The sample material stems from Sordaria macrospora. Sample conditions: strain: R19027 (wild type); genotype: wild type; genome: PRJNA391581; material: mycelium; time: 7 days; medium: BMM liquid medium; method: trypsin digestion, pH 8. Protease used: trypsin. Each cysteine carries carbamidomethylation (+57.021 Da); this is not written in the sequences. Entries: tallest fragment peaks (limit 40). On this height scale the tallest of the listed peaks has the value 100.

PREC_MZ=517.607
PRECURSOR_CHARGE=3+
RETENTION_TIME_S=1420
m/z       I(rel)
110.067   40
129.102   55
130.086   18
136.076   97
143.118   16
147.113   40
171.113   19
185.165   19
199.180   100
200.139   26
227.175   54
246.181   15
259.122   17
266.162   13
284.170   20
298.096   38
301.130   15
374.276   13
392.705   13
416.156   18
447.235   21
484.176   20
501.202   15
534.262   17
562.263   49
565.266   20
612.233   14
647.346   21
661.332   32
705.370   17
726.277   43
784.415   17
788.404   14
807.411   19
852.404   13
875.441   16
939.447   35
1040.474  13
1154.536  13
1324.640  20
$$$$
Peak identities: 199.18 a2; 129.10 y1-H2O; 227.18 b2; 147.11 y1; 939.45 y8; 1324.64 y12; 130.09 y1-NH3; 705.37 y6; 875.44 y8-CH4SO; 246.18 y2; 374.28 y3; 852.40 y7; 1154.54 y10
Putative peptide: ILVANTSM[+15.9949]DTDKVK
Confidence: firm
PTMs: oxidation on M8 | Chemical formula: C65H115N17O24S | Explained intensity: 38% | Bonds covered: 8 of 13 | Protein's organism: Sordaria macrospora | Stretches of unproven order: V3-A4, N5-T6, D9-D11
Likely also present: HCWQNYVDYHK, 3+, precursor 517.23. Ions: 284.17 y2; 298.10 b2; 447.24 y3; 484.18 b3; 562.26 y4; 612.23 b4; 661.33 y5; 726.28 b5